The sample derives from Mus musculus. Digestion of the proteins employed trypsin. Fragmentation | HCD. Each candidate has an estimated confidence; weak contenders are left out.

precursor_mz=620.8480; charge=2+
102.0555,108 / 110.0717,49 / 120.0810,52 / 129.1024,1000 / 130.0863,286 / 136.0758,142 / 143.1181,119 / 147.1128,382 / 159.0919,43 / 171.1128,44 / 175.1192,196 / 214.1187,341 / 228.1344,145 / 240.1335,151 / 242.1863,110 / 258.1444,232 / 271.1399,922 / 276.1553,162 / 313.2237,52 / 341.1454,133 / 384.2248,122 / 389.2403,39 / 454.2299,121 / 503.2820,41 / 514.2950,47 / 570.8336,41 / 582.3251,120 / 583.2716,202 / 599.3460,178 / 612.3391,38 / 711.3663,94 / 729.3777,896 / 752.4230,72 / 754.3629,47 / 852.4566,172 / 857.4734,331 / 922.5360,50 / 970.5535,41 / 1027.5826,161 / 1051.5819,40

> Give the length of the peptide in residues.
Its length is 11 residues.

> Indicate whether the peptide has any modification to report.
Yes, the peptide bears carbamylation on the N-terminus.

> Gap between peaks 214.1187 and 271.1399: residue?
With a residue mass of 57.0215, glycine (G) matches the gap of 57.0212.

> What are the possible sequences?
- [Carbamyl]-GLGLKPENLEK (high, 90%)

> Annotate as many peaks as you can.
y1 147.11
y2 276.16
y3 389.24
y4 503.28
y6 729.38
y7 857.47
y8 970.55
y9 1027.58
y9²⁺ 514.30
y10²⁺ 570.83
b2 214.12
b3 271.14
b4 384.22
b8 852.46
y1-H2O 129.10
y1-NH3 130.09
y2-H2O 258.14
y6-H2O 711.37
parent-NH3²⁺ 612.34
LG-CO internal 143.12
LG internal 171.11
NL internal 228.13
LK internal 242.19
PEN internal 341.15
PENL internal 454.23
PENLE internal 583.27
imm. E 102.06